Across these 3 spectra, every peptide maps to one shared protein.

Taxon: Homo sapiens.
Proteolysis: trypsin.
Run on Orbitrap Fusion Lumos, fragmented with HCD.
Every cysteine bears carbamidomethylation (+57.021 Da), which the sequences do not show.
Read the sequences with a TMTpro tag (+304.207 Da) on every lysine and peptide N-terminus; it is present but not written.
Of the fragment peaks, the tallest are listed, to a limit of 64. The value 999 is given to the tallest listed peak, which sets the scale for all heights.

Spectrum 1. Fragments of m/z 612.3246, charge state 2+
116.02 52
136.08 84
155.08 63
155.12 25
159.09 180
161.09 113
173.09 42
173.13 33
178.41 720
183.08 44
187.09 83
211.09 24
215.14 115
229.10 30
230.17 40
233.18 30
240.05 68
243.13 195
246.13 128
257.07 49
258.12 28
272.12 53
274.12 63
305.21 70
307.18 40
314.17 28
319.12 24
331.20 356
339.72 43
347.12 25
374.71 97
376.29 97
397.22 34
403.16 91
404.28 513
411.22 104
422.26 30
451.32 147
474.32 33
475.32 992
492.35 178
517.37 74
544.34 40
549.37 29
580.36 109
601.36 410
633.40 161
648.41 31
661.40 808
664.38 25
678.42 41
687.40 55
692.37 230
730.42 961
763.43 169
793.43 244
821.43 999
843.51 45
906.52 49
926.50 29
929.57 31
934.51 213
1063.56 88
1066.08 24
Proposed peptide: VAWCLEAA 98%
Annotated peaks:
- imm W, 159.09
- y2, 161.09
- int. LE-CO, 215.14
- int. LE, 243.13
- int. CL-CO, 246.13
- int. AW, 258.12
- y3-H2O, 272.12
- int. CL, 274.12
- whole tag, 305.21
- int. LEA, 314.17
- int. WC-CO, 319.12
- int. WC, 347.12
- a1, 376.29
- int. CLE, 403.16
- b1, 404.28
- b2, 475.32
- a3, 633.40
- b3, 661.40
- a4, 793.43
- b4, 821.43
- a5, 906.52
- b5, 934.51
- b6, 1063.56

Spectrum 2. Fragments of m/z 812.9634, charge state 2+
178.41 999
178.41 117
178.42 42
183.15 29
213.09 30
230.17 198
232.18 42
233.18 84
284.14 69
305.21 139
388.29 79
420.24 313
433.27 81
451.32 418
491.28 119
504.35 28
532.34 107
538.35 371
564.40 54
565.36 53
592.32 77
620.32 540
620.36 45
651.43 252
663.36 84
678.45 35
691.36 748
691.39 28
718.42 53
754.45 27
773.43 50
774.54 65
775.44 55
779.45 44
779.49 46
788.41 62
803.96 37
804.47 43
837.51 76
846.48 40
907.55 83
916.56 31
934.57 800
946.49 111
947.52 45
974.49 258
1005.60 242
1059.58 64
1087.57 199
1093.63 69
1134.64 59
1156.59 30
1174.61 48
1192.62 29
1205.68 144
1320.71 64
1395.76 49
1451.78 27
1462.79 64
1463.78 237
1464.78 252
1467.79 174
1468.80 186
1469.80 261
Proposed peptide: DAEAPWLSK 99%
Annotated peaks:
- int. PW, 284.14
- whole tag, 305.21
- b1, 420.24
- y1, 451.32
- b2, 491.28
- y2, 538.35
- a3, 592.32
- b3, 620.32
- y3, 651.43
- a4, 663.36
- b4, 691.36
- b5, 788.41
- precursor-H2O^2, 803.96
- y4, 837.51
- y5-H2O, 916.56
- y5, 934.57
- a6, 946.49
- b6, 974.49
- y6, 1005.60
- a7, 1059.58
- b7, 1087.57
- y7, 1134.64
- b8-H2O, 1156.59
- b8, 1174.61
- y8, 1205.68

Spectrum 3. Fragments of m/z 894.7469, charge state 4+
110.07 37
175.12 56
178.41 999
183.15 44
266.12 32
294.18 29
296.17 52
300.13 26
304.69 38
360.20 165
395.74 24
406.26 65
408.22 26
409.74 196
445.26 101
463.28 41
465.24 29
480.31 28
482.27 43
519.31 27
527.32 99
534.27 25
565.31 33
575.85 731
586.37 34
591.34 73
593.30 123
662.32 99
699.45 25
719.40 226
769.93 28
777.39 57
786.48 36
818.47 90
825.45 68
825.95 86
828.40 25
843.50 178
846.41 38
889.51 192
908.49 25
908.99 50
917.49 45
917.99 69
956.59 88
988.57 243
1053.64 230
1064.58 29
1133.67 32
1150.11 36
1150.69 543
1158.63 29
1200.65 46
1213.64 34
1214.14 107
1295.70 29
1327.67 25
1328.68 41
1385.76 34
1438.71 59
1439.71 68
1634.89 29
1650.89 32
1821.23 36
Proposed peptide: TGQQVAVPDLAHQPSPPVNGQPPLGSLQALVR 99%
Annotated peaks:
- imm H, 110.07
- y1, 175.12
- int. HQ, 266.12
- int. PPV, 294.18
- int. NGQ, 300.13
- b1, 406.26
- int. PPVN, 408.22
- b2, 463.28
- int. PPVNG, 465.24
- y10^2, 527.32
- int. PDLAH, 534.27
- y11^2, 575.85
- y5, 586.37
- b3, 591.34
- int. PPVNGQ, 593.30
- int. PDLAHQ, 662.32
- y6, 699.45
- b4, 719.40
- y7, 786.48
- b5, 818.47
- b13^2, 825.45
- b13^2 13C, 825.95
- y8, 843.50
- b6, 889.51
- b15-H2O^2, 908.49
- b15-H2O^2 13C, 908.99
- b15^2, 917.49
- b15^2 13C, 917.99
- y9, 956.59
- b7, 988.57
- y10, 1053.64
- y11-NH3, 1133.67
- y11, 1150.69
- b9, 1200.65
- b21^2, 1213.64

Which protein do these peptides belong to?
Isoform 2 of Elongation factor 1-delta (EEF1D, P29692-2).

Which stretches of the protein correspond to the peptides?
TGQQVAVPDLAHQPSPPVNGQPPLGSLQALVR (199-230), DAEAPWLSK (311-319), VAWCLEAA (337-344).

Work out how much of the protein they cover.
Out of 647 residues, 49; that is 8%.